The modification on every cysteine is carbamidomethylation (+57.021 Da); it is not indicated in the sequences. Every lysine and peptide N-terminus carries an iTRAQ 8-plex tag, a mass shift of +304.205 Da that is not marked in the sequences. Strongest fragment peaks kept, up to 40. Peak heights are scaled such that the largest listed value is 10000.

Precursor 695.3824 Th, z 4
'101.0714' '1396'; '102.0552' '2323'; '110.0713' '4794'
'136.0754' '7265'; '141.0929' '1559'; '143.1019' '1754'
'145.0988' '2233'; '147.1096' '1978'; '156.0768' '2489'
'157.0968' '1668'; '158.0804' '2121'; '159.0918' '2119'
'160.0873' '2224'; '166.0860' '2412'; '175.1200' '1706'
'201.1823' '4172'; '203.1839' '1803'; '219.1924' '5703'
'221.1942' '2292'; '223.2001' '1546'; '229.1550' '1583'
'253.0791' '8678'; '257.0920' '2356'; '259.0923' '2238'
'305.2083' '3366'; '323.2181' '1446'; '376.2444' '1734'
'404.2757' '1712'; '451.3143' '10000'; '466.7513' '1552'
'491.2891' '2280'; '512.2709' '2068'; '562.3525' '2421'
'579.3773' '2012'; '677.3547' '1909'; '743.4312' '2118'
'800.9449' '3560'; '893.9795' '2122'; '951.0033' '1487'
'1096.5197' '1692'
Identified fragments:
101.0714: imm(Q)
102.0552: imm(E)
376.2444: b1+
451.3143: y1+
562.3525: y2-NH3+
579.3773: y2+
743.4312: b10++
800.9449: b11++
893.9795: b13++
951.0033: b14++
Best candidate: ALLLLRDEEQDADNEAVQK
Estimated confidence: probable, 90%
Runners-up: none
Modified residues: only the fixed ones
Theoretical neutral mass: 2777.5021 Da
Precursor mass error: -0.6 ppm
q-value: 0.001
Measured neutral mass: 2777.500 Da
Order taken from the database: L2-Q10, A12-D13, E15-V17

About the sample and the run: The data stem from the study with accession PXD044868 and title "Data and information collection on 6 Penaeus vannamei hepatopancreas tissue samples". Organism(s): Penaeus vannamei. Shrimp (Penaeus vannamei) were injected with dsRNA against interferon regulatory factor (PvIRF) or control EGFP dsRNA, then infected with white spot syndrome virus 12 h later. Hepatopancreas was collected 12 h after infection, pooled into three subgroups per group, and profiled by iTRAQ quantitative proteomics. Sample details: material: hepatopancreas; treatment: white spot syndrome virus infection; time: 12 h post infection. Digest: trypsin. Which instrument? Q Exactive HF.